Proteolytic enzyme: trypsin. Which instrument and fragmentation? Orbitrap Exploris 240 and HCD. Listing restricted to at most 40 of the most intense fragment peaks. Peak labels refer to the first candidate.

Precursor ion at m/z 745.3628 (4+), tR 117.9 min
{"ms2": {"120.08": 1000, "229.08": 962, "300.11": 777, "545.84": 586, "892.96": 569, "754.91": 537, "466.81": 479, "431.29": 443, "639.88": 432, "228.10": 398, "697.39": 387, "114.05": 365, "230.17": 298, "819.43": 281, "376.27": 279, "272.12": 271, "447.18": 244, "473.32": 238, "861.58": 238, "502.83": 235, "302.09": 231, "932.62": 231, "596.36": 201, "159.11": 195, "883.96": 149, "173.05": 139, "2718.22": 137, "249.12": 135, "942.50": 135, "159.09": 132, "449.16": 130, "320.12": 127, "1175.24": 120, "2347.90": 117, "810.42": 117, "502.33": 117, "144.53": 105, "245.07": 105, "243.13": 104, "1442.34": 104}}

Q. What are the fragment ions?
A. y1 376.27; y4 861.58; y4²⁺ 431.29; y5 932.62; y5²⁺ 466.81; y6²⁺ 502.33; y7²⁺ 545.84; y8²⁺ 596.36; y9²⁺ 639.88; y10²⁺ 697.39; y11²⁺ 754.91; y12²⁺ 819.43; y13²⁺ 892.96; y14²⁺ 942.50; b1 114.05; b2 229.08; b3 300.11; b4 447.18; y12-H2O²⁺ 810.42; y13-H2O²⁺ 883.96; a3 272.12; internal GD 173.05; internal EL 243.13; internal DE 245.07; internal GDE 302.09; internal FGD 320.12; internal FGDE 449.16; immonium F 120.08; whole tag 230.17

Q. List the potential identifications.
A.
- (ac)-ADAFGDELFSVFEDDSTSAAGAK(tmt)K(tmt) - confident

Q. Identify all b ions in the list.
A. b1, b2, b3 and b4.

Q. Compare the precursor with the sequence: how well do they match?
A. A theoretical m/z of 745.3722 puts the error at -12.7 ppm.

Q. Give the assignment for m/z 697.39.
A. That peak, m/z 697.39, is y10²⁺: the last 10 residues (DSTSAAGAKK), charge 2+.

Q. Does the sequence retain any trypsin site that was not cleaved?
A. 1 left uncut: after K23.